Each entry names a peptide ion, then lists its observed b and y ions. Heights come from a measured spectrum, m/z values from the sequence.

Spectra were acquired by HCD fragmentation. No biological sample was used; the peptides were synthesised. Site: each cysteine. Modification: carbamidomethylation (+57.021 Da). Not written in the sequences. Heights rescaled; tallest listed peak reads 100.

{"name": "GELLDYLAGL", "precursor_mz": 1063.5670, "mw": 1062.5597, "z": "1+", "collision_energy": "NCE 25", "productMz": [132.102, 187.071, 189.123, 260.160, 300.155, 373.245, 413.239, 528.266, 536.308, 651.335, 691.330, 804.414, 875.451, 932.472], "RelativeIntensity": [4, 8, 4, 17, 57, 13, 26, 42, 26, 5, 100, 66, 48, 14], "ion": ["y1", "b2", "y2", "y3", "b3", "y4", "b4", "b5", "y5", "y6", "b6", "b7", "b8", "b9"]}

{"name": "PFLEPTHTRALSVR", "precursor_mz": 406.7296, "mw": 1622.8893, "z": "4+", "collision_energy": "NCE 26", "productMz": [175.119, 245.128, 274.187, 313.854, 347.537, 351.224, 358.213, 361.219, 379.888, 401.748, 422.902, 460.597, 470.278, 487.255, 509.619, 520.802, 545.341, 569.328, 584.308, 633.849, 685.356, 690.391], "RelativeIntensity": [3, 8, 1, 9, 2, 1, 5, 3, 23, 16, 1, 5, 37, 12, 10, 13, 2, 100, 1, 44, 1, 14], "ion": ["y1", "b2", "y2", "y8^3", "y9^3", "y6^2", "b3", "y3", "y10^3", "y7^2", "y11^3", "y12^3", "y8^2", "b4", "y13^3", "y9^2", "y5", "y10^2", "b5", "y11^2", "b6", "y12^2"]}

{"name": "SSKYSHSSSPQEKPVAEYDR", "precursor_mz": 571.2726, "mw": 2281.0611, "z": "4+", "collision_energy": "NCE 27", "productMz": [175.071, 175.119, 345.664, 389.180, 425.209, 432.696, 444.558, 453.209, 476.212, 510.911, 543.934, 567.613, 577.276, 582.252, 588.768, 606.287, 653.289, 660.641, 666.333, 690.321, 703.324, 703.340, 709.849, 717.336, 732.350, 752.357, 753.365, 796.881, 849.410, 951.417], "RelativeIntensity": [18, 23, 30, 27, 100, 12, 26, 15, 19, 12, 22, 13, 10, 18, 28, 9, 94, 27, 59, 9, 55, 55, 24, 42, 13, 9, 40, 38, 74, 16], "ion": ["b2", "y1", "b6^2", "b7^2", "y7^2", "b8^2", "y11^3", "y3", "b9^2", "b14^3", "b15^3", "b16^3", "y15^3", "y4", "b11^2", "y16^3", "y5", "y17^3", "y11^2", "b6", "b19^3", "y18^3", "y12^2", "b13^2", "y19^3", "y6", "y13^2", "y14^2", "y7", "b9"]}

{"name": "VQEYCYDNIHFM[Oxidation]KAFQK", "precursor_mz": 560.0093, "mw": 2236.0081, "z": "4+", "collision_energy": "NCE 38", "productMz": [147.113, 228.134, 275.171, 357.177, 422.240, 458.241, 493.277, 520.240, 526.771, 583.313, 621.372, 640.334, 697.848, 768.407, 779.380, 859.395, 915.476, 1052.535], "RelativeIntensity": [42, 100, 22, 66, 35, 7, 36, 15, 30, 6, 19, 15, 20, 16, 32, 17, 28, 15], "ion": ["y1", "b2", "y2", "b3", "y3", "y7^2", "y4", "b4", "y8^2", "y9^2", "y5", "y10^2", "y11^2", "y6", "y12^2", "y13^2", "y7", "y8"]}

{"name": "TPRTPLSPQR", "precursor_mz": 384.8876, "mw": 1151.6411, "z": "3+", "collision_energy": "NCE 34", "productMz": [175.119, 199.108, 200.619, 228.632, 244.135, 277.158, 303.178, 355.209, 400.230, 456.257, 477.778, 487.262, 526.304, 600.346, 666.393], "RelativeIntensity": [51, 10, 30, 12, 7, 9, 17, 13, 100, 49, 6, 75, 29, 7, 21], "ion": ["y1", "b2", "y3^2", "b4^2", "y4^2", "b5^2", "y2", "b3", "y3", "b4", "y8^2", "y4", "y9^2", "y5", "b6"]}

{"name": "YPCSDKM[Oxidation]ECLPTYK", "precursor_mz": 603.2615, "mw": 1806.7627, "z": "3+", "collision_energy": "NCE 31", "productMz": [147.113, 254.642, 261.123, 310.176, 391.199, 411.224, 421.154, 508.277, 514.197, 529.238, 593.286, 594.212, 621.361, 623.213, 650.799, 694.315, 699.280, 749.804, 751.308, 774.331, 781.391, 822.857, 910.434, 1057.469, 1300.501, 1387.623], "RelativeIntensity": [41, 4, 19, 33, 4, 11, 10, 93, 2, 3, 12, 3, 21, 8, 8, 80, 2, 5, 13, 100, 23, 87, 22, 7, 4, 3], "ion": ["y1", "y4^2", "b2", "y2", "y6^2", "y3", "b3", "y4", "b8^2", "y8^2", "y9^2", "b9^2", "y5", "b5", "y10^2", "y11^2", "b11^2", "b12^2", "b6", "y12^2", "y6", "y13^2", "y7", "y8", "b10", "y11"]}